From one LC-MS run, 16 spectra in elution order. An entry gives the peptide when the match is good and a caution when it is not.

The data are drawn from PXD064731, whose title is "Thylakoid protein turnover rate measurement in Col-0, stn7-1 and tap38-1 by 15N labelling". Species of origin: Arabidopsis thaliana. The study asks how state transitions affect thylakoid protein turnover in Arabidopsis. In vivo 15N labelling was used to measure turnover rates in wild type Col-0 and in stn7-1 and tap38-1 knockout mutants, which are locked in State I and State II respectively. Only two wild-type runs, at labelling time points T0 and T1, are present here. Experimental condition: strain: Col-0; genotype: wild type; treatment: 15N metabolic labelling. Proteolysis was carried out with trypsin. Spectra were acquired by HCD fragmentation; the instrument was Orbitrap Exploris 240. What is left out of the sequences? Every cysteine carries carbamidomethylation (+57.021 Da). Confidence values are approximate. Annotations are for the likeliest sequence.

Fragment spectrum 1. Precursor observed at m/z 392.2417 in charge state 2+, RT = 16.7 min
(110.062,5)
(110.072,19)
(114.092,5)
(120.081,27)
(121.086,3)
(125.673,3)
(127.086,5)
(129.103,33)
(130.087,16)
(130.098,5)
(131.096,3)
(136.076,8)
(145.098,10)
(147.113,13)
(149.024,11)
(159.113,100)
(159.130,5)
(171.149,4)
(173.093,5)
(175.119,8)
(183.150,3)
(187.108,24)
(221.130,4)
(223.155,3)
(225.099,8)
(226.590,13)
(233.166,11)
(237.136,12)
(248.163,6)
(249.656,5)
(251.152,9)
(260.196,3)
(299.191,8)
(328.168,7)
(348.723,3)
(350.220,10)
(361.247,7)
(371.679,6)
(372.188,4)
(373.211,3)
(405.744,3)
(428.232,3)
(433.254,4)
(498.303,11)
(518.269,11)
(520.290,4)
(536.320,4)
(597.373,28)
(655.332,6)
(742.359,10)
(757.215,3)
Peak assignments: 147.113: y1, 248.163: y2, 361.247: y3, 498.303: y4, 249.656: y4(2+), 597.373: y5, 299.191: y5(2+), 348.723: y6(2+), 187.108: b2, 536.320: b5, 129.103: y1-H2O, 130.087: y1-NH3, 159.113: a2, 223.155: internal-HL-CO, 237.136: internal-VH, 251.152: internal-HL, 350.220: internal-VHL, 110.072: imm(H)
Best match: SVVHLTK (99%)

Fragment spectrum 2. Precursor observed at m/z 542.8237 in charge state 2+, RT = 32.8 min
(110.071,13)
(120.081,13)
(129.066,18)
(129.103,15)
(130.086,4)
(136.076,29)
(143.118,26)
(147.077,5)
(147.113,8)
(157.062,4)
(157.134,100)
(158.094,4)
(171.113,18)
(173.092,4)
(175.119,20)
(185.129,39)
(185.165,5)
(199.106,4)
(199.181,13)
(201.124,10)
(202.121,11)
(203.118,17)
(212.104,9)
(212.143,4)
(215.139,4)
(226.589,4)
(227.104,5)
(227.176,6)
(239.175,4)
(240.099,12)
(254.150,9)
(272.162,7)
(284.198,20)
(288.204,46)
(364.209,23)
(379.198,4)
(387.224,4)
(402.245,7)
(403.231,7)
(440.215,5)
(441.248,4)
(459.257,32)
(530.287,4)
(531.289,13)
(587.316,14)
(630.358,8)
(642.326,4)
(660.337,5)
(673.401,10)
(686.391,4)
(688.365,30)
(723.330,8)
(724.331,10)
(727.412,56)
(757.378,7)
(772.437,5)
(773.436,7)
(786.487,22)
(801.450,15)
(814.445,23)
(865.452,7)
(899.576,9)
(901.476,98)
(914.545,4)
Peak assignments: 147.113: y1, 459.257: y5, 587.316: y7, 688.365: y8, 801.450: y9, 171.113: b2, 284.198: b3, 129.103: y1-H2O, 130.086: y1-NH3, 441.248: y5-H2O, 143.118: a2
Best match: GILLTGAPGTGK (99%)

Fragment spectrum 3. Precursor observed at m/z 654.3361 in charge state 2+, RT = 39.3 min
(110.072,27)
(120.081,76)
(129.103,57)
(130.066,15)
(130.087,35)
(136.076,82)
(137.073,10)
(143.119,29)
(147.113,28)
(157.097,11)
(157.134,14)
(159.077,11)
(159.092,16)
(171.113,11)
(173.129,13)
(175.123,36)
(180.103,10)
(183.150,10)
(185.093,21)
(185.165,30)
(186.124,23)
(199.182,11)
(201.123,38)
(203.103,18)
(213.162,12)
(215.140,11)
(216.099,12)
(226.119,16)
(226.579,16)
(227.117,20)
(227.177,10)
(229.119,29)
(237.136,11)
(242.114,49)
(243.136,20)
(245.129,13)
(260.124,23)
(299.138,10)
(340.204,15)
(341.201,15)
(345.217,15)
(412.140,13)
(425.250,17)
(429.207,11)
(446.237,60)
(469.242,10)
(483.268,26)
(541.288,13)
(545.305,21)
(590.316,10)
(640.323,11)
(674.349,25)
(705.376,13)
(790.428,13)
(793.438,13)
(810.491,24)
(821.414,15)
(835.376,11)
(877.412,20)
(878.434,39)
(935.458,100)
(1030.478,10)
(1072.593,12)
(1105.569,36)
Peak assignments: 446.237: y4, 545.305: y5, 674.349: y6, 821.414: y7, 878.434: y8, 935.458: y9, 1105.569: y11, 203.103: b2, 260.124: b3, 429.207: y4-NH3, 185.093: b2-H2O, 242.114: b3-H2O, 469.242: b6-H2O, 120.081: imm(F)
Best match: TTGLGGFEVPSSR (99%)

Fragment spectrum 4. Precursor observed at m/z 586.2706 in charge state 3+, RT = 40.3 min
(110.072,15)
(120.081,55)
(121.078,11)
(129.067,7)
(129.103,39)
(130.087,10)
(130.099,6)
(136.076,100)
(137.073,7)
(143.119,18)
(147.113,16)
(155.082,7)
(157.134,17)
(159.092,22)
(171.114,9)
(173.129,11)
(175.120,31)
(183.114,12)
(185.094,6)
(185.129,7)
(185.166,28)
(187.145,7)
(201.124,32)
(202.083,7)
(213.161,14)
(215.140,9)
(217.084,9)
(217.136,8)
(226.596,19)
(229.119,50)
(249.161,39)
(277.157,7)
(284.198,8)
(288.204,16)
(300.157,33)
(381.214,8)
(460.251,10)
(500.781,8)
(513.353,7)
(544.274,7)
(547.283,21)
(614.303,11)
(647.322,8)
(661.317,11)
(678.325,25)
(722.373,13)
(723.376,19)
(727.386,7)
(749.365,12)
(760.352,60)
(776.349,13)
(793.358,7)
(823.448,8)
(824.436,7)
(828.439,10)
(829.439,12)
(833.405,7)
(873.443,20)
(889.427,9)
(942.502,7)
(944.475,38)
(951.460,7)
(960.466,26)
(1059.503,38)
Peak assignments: 175.120: y1, 460.251: y4, 547.283: y5, 678.325: y6, 749.365: y7, 951.460: y9, 202.083: b2, 661.317: y13-H2O(2+)
Best match: NSTDASVMTTAMSGVER (90%)
Likely co-fragmented peptide: IDAISEYSFK, 2+, precursor 586.80. Ions: 147.113: y1, 229.119: b2, 300.157: b3, 381.214: y3, 760.352: y6, 873.443: y7, 944.475: y8, 1059.503: y9

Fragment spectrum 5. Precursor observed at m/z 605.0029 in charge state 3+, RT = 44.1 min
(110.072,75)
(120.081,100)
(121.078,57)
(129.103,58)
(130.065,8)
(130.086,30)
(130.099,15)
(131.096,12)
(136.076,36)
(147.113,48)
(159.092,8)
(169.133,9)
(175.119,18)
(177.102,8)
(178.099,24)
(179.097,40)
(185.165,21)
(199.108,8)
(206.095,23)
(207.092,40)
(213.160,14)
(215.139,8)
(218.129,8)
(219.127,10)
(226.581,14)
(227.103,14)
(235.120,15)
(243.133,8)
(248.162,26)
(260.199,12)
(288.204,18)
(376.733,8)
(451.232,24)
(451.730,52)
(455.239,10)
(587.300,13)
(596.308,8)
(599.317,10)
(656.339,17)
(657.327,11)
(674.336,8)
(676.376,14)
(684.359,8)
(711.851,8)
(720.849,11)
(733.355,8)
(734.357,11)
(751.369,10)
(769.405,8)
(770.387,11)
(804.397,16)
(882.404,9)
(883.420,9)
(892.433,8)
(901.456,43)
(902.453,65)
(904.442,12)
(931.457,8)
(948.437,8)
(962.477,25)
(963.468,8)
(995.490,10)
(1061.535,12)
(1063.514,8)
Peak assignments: 147.113: y1, 260.199: y2, 376.733: y6(2+), 235.120: b2, 948.437: b9, 1061.535: b10, 656.339: b12(2+), 720.849: b13(2+), 129.103: y1-H2O, 130.086: y1-NH3, 711.851: b13-H2O(2+), 599.317: prec-NH3(3+), 110.072: imm(H)
Best match: HPELVEDGAIHIEIIK (90%)

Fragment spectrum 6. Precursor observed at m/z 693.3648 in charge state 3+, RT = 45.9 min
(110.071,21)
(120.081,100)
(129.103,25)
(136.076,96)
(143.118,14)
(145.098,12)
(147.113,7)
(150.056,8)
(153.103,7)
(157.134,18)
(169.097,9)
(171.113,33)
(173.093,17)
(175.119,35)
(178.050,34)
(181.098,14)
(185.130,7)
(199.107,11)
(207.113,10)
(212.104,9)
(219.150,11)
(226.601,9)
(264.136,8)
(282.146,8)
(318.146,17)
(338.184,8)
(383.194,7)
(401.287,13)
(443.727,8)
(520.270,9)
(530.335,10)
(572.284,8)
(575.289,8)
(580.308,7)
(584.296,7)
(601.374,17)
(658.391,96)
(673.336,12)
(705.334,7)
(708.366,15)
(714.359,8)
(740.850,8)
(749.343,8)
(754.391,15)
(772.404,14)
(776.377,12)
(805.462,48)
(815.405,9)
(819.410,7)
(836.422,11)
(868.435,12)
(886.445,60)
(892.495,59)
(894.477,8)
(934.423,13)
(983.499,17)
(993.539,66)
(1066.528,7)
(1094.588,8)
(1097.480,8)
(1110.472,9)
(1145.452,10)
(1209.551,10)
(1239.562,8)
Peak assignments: 175.119: y1, 401.287: y3, 530.335: y4, 601.374: y5, 658.391: y6, 805.462: y7, 892.495: y8, 993.539: y9, 1094.588: y10, 173.093: b2, 572.284: b5, 673.336: b6, 772.404: b7, 886.445: b8, 443.727: b8(2+), 983.499: b9, 318.146: b3-H2O, 754.391: b7-H2O, 868.435: b8-H2O, 1066.528: b10-H2O, 584.296: b11-H2O(2+), 145.098: a2, 171.113: internal-PT-CO, 181.098: internal-PT-H2O, 199.107: internal-PT, 212.104: internal-NP, 338.184: internal-VHT, 110.071: imm(H), 120.081: imm(F), 136.076: imm(Y)
Best match: ATYVHTVNPTTSFGAELIR picked at isotope +1 (90%)

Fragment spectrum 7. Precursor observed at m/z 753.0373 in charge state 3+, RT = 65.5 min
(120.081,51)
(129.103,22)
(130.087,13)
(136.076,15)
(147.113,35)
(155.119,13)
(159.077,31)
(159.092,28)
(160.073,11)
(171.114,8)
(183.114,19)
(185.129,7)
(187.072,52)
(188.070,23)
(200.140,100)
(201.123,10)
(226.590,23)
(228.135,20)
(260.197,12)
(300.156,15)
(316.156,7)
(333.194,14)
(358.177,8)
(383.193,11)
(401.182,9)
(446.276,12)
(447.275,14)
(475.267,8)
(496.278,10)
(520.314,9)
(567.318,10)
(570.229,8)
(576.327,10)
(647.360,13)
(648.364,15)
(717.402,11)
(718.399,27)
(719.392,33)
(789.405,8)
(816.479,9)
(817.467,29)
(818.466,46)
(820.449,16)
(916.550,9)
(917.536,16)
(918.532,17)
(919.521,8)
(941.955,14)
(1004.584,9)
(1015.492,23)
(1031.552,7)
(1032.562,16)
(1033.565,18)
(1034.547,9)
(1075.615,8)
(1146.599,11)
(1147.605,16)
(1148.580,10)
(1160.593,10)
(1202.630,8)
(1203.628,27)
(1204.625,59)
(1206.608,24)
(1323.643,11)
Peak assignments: 147.113: y1, 333.194: y2, 475.267: y4, 789.405: y6, 1160.593: y9, 1323.643: y10, 941.955: y15(2+), 1015.492: y16(2+), 228.135: b2, 129.103: y1-H2O, 130.087: y1-NH3, 358.177: b3-NH3, 200.140: a2, 120.081: imm(F), 136.076: imm(Y), 159.092: imm(W)
Best match: NLFDETTLYDKQWQAAWK (90%)

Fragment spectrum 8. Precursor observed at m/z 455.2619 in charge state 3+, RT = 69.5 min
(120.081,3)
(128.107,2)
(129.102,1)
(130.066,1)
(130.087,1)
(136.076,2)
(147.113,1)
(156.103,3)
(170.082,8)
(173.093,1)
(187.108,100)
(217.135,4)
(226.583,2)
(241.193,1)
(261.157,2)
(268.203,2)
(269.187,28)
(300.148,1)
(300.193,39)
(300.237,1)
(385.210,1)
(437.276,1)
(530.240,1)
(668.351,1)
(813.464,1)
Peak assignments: 147.113: y1, 261.157: y2, 668.351: y5, 385.210: b4, 129.102: y1-H2O, 130.087: y1-NH3, 173.093: a2, 136.076: imm(Y)
Best match: AELALVVMYLNK (90%)

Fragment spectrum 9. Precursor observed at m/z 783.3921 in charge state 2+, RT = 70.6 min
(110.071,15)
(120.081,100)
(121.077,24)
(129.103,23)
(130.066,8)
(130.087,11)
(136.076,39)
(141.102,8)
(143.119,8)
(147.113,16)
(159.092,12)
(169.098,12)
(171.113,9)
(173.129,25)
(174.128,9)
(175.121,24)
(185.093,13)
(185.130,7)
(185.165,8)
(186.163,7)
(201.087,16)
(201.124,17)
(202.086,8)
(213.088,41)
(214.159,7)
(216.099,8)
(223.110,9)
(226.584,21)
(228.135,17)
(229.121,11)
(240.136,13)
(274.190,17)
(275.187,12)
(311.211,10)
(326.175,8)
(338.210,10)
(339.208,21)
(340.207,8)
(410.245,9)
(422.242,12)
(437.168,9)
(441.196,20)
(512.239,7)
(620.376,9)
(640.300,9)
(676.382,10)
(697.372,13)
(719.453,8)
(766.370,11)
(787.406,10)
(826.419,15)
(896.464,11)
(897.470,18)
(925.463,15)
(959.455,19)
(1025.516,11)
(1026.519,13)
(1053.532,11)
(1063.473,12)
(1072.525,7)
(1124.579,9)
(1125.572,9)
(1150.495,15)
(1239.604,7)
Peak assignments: 175.121: y1, 1026.519: y8, 326.175: b3, 110.071: imm(H)
Best match: VPEDVREEHDKGR (70%) / something else (30%)

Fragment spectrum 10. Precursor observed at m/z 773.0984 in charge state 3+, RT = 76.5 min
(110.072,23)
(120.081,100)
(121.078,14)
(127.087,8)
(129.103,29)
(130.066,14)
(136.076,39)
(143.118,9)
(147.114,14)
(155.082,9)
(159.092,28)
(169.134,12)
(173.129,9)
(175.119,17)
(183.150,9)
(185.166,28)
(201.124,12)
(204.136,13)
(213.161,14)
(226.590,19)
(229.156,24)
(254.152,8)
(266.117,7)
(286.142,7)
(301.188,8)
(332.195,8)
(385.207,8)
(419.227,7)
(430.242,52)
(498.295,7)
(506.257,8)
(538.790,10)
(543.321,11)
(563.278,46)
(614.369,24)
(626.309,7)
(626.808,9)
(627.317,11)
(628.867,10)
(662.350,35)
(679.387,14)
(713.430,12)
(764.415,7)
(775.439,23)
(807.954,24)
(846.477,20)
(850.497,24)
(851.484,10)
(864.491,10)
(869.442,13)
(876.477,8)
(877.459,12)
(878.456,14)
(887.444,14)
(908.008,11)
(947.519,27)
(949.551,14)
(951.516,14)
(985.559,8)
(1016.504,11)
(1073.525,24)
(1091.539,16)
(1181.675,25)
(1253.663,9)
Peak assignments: 147.114: y1, 204.136: y2, 332.195: y4, 419.227: y5, 506.257: y6, 563.278: y7, 662.350: y8, 775.439: y9, 846.477: y10, 947.519: y11, 213.161: b2, 385.207: b4, 498.295: b5, 129.103: y1-H2O, 185.166: a2, 286.142: internal-LDG
Best match: VLDGLSLTLNSGTVTALVGSSGAGK (99%)

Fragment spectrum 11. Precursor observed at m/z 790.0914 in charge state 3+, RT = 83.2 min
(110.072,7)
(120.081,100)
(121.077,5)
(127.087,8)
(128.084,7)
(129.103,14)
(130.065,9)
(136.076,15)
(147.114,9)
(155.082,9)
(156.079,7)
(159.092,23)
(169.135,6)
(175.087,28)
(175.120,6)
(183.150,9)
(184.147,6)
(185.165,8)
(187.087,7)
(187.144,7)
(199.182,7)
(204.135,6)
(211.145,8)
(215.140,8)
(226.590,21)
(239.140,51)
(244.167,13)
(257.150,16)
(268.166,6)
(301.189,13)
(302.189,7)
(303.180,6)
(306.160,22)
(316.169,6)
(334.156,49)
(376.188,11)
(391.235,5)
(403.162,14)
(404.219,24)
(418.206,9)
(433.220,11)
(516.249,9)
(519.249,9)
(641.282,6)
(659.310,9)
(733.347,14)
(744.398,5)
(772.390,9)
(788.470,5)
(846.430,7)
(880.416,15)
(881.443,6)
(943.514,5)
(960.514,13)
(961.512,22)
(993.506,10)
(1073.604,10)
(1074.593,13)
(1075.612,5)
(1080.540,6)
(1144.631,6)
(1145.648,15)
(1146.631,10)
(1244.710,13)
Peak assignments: 175.120: y1, 418.206: y4, 733.347: y7, 880.416: y8, 993.506: y9, 1080.540: y10, 960.514: b11, 1073.604: b12, 120.081: imm(F)
Best match: AAFGLGTAATVLNTSLFTVDGGER (90%)

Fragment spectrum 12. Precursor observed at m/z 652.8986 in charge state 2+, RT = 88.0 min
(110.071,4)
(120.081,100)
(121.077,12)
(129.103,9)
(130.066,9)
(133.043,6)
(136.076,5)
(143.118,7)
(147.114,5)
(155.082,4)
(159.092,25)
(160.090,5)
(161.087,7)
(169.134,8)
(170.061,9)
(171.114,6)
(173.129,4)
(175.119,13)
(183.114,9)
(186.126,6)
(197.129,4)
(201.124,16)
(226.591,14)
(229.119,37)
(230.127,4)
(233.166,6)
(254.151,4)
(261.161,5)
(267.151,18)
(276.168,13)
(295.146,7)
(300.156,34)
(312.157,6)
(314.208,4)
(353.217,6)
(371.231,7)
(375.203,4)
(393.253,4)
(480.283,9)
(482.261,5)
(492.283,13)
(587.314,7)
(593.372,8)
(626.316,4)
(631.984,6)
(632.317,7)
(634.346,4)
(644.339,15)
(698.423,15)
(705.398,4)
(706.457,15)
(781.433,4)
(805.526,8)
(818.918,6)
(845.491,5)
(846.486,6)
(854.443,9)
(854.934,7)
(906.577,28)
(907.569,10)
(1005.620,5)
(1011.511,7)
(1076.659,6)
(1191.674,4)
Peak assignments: 147.114: y1, 393.253: y3, 480.283: y4, 593.372: y5, 706.457: y6, 805.526: y7, 906.577: y8, 1005.620: y9, 1076.659: y10, 229.119: b2, 300.156: b3, 129.103: y1-H2O, 482.261: b5-H2O, 201.124: a2, 143.118: internal-AV-CO, 171.114: internal-AV, 314.208: internal-TVI, 371.231: internal-AVTV, 120.081: imm(F)
Best match: LDAVTVIISFVK (99%)

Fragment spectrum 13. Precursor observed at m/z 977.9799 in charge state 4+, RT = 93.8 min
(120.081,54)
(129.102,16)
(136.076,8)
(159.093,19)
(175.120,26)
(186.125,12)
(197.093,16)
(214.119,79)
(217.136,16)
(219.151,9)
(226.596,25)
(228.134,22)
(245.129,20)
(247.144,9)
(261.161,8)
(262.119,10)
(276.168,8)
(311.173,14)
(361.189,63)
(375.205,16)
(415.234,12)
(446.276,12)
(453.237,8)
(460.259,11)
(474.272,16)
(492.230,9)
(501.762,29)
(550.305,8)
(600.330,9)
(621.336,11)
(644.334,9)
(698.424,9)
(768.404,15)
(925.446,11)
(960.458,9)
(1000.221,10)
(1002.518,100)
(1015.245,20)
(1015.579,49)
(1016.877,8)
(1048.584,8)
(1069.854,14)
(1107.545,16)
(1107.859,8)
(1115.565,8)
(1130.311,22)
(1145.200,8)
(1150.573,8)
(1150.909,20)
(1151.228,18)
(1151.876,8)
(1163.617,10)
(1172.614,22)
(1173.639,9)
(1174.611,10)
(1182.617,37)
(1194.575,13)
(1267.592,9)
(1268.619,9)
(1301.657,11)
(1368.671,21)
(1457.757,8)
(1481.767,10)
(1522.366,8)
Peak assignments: 175.120: y1, 550.305: y4, 621.336: y5, 311.173: y5(2+), 768.404: y6, 453.237: y7(2+), 1002.518: y8, 501.762: y8(2+), 1172.614: y10, 1301.657: y11, 1457.757: y13, 1267.592: y21(2+), 214.119: b2, 361.189: b3, 460.259: b4, 197.093: b2-NH3, 186.125: a2, 219.151: internal-FV-CO, 228.134: internal-LN, 247.144: internal-FV, 261.161: internal-FL, 262.119: internal-NF, 492.230: internal-NFVM, 120.081: imm(F), 159.093: imm(W)
Best match: VNFVMLNVDNTKWEQELDEFGVEGIPHFAFLDR (90%)

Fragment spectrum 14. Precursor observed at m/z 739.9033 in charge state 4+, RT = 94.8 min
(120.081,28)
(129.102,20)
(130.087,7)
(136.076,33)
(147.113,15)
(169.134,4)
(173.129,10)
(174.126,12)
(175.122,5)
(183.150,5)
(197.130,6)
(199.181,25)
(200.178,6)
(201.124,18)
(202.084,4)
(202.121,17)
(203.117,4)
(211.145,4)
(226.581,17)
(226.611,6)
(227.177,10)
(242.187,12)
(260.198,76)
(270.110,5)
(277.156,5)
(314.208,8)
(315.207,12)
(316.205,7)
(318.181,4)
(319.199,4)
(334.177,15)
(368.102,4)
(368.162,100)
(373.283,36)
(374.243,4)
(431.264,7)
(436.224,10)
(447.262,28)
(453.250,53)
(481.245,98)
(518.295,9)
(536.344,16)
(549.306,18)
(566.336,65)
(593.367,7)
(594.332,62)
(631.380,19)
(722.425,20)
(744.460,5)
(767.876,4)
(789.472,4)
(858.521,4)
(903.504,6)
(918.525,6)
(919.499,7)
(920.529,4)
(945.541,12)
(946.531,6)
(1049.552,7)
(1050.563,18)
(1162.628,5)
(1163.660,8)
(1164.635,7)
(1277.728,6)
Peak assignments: 147.113: y1, 319.199: y3, 447.262: y4, 518.295: y5, 631.380: y6, 744.460: y7, 858.521: y8, 945.541: y9, 227.177: b2, 314.208: b3, 129.102: y1-H2O, 130.087: y1-NH3, 199.181: a2
Best match: IISAQDQLVEVAKEEASSISNIIAQATK (90%)

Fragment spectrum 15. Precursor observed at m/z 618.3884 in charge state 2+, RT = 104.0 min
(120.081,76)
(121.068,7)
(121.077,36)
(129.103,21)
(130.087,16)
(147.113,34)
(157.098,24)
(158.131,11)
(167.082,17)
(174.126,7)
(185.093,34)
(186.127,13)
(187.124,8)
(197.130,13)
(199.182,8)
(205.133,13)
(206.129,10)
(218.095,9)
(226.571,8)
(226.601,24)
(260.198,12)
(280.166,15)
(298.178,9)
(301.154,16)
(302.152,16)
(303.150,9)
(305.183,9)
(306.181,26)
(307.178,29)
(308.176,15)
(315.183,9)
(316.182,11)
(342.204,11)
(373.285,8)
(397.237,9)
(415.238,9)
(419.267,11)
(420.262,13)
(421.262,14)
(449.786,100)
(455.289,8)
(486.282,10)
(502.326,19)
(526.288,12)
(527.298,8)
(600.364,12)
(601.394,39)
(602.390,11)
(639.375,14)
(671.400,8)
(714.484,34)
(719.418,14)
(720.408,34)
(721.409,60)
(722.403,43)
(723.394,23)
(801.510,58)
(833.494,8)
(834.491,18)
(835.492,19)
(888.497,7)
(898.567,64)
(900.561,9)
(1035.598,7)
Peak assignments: 147.113: y1, 260.198: y2, 373.285: y3, 502.326: y4, 601.394: y5, 714.484: y6, 801.510: y7, 898.567: y8, 449.786: y8(2+), 129.103: y1-H2O, 130.087: y1-NH3, 197.130: a2, 280.166: internal-LPS-H2O, 298.178: internal-LPS, 342.204: internal-IVE, 455.289: internal-IVEL, 526.288: internal-PSIVE, 639.375: internal-PSIVEL
Best match: [-17.0265]-QLLPSIVELLK (99%)

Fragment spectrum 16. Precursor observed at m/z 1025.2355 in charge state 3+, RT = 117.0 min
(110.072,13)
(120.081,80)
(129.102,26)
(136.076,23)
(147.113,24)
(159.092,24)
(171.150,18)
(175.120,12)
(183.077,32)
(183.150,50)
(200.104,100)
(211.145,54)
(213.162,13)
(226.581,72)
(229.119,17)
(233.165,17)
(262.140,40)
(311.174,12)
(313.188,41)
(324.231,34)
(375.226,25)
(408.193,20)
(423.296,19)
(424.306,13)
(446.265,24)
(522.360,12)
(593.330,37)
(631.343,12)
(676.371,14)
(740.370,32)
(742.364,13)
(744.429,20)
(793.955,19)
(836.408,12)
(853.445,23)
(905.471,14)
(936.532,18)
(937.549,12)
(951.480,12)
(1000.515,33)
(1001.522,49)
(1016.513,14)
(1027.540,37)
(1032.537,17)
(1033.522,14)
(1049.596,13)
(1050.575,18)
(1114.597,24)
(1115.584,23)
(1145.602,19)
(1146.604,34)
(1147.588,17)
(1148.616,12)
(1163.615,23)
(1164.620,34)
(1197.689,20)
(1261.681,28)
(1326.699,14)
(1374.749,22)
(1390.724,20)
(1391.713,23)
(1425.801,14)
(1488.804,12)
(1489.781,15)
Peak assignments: 147.113: y1, 262.140: y2, 375.226: y3, 446.265: y4, 593.330: y5, 740.370: y6, 853.445: y7, 1000.515: y8, 1488.804: y12, 200.104: b2, 313.188: b3, 836.408: b7, 1163.615: b10, 129.102: y1-H2O, 676.371: y6-CH4SO, 183.077: b2-NH3, 1145.602: b10-H2O, 1146.604: b10-NH3, 324.231: internal-LPI, 423.296: internal-PIIV, 120.081: imm(F)
Best match: AQLFDFNLTLPIIVVEFLFLM[+15.9949]FALDK (98%)